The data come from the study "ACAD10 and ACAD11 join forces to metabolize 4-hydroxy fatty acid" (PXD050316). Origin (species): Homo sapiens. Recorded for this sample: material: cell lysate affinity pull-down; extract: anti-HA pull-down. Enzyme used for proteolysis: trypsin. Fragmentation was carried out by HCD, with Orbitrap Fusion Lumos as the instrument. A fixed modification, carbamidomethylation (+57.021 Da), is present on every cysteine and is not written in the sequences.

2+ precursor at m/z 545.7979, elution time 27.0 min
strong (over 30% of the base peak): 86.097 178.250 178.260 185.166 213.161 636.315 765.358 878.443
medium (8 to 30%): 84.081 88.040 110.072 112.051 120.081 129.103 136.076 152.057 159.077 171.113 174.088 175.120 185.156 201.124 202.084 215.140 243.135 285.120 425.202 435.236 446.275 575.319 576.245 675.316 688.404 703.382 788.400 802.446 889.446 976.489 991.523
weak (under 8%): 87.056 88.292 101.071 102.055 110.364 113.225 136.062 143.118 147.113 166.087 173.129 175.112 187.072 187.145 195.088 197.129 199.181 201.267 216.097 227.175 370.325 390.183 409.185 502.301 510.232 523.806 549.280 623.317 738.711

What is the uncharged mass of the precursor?
It is 1089.581 Da, since (m/z − 1.00728) × 2 gives that value.

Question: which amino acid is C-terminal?
R, arginine.

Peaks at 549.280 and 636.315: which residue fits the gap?
A difference of 87.035 is observed; it matches serine (S), residue mass 87.032.

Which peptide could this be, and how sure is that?
VLLESNPYR
Estimated confidence: 0.99
Also possible: none found

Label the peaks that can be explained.
ion	m/z
y_1	175.12
y_3	435.24
y_4	549.28
y_5	636.32
y_6	765.36
y_7	878.44
y_8	991.52
b_2	213.16
a_2	185.17
SN-CO internal	174.09
LL-CO internal	199.18
SN internal	202.08
LE-CO internal	215.14
LL internal	227.18
LE internal	243.14
imm. L/I	86.10
imm. N	87.06
imm. E	102.06
imm. Y	136.08

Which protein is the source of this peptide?
Clathrin heavy chain 1 (CLTC, Q00610), residues 959 to 967.

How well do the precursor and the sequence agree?
Calculated m/z: 545.7982; error: -0.6 ppm.